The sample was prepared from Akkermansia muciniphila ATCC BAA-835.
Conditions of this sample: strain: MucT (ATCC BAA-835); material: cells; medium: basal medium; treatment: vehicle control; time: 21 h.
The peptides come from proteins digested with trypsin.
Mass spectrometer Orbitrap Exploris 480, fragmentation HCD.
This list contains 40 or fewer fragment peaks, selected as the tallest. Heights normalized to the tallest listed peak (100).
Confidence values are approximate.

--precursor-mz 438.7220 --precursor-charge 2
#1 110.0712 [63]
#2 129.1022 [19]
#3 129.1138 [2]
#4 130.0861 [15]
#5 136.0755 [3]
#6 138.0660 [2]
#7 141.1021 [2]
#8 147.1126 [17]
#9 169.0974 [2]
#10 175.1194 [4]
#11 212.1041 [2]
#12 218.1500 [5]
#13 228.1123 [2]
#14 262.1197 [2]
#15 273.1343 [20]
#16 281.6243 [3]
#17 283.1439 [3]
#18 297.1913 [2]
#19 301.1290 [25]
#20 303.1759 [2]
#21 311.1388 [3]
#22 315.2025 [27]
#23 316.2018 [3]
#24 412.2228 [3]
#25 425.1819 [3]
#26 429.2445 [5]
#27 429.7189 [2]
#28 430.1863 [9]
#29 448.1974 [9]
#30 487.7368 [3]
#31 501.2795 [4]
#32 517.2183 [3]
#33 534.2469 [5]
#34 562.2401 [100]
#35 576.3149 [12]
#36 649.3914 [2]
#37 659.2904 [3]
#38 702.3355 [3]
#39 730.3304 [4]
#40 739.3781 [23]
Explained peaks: y1 +K (147.1126) | y2 +A (218.1500) | y3 +P (315.2025) | y4 +N (429.2445) | y5 +F (576.3149) | y6 +Y (739.3781) | b2 +HY (301.1290) | b3 +F (448.1974) | b4 +N (562.2401) | b4(2+) (281.6243) | b5 +P (659.2904) | b6 +A (730.3304) | y1-18 (129.1022) | y1-17 (130.0861) | y3-18 (297.1913) | y4-17 (412.2228) | b3-18 (430.1863) | a2 (273.1343) | a4 (534.2469) | a6 (702.3355) | precursor-18(2+) (429.7189) | int PA-28 (141.1021) | int PA (169.0974) | int NP (212.1041) | int FN (262.1197) | int YF-28 (283.1439) | int YF (311.1388) | int YFN (425.1819) | Imm-H (110.0712) | Imm-Y (136.0755)
Putative peptide: HYFNPAK [0.99]
Modified residues: none
Calculated monoisotopic mass: 875.4290 Da
Precursor mass error: +0.5 ppm
Intensity explained: 94%
Order not shown by the fragments: none